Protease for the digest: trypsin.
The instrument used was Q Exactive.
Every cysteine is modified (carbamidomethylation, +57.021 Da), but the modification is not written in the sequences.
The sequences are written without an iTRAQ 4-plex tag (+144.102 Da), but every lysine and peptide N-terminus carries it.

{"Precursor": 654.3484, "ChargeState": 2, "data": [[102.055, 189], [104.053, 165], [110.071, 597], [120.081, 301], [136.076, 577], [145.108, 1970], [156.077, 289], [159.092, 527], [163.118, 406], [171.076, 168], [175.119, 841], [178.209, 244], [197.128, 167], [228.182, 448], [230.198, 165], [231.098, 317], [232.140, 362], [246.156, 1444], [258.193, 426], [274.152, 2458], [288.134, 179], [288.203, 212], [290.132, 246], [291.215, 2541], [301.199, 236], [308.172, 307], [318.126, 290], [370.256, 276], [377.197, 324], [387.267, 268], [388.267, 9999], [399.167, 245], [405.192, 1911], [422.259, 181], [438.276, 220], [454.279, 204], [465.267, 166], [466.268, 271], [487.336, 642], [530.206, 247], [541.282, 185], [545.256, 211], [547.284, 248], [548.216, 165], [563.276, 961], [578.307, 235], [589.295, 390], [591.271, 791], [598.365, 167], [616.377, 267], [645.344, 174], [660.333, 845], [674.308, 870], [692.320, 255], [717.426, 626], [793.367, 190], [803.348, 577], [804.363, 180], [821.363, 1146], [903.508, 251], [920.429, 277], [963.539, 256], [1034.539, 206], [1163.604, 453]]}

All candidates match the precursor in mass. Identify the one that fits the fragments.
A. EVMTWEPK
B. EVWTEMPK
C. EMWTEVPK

EMWTEVPK, labeled C.

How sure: confident
Peak identities: imm(E) (102.06); imm(M) (104.05); tag ion (145.11); imm(W) (159.09); int. VP (197.13); int. TE (231.10); a1 (246.16); b1 (274.15); int. WT (288.13); int. MW-CO (290.13); y1 (291.22); int. MW (318.13); y2-H2O (370.26); a2 (377.20); y2 (388.27); b2 (405.19); y3 (487.34); int. MWTE (548.22); a3 (563.28); b3 (591.27); y4-H2O (598.37); y4 (616.38); parent-H2O^2 (645.34); b4-H2O (674.31); b4 (692.32); y5 (717.43); a5 (793.37); b5-H2O (803.35); b5 (821.36); y6 (903.51); b6 (920.43); y7 (1034.54)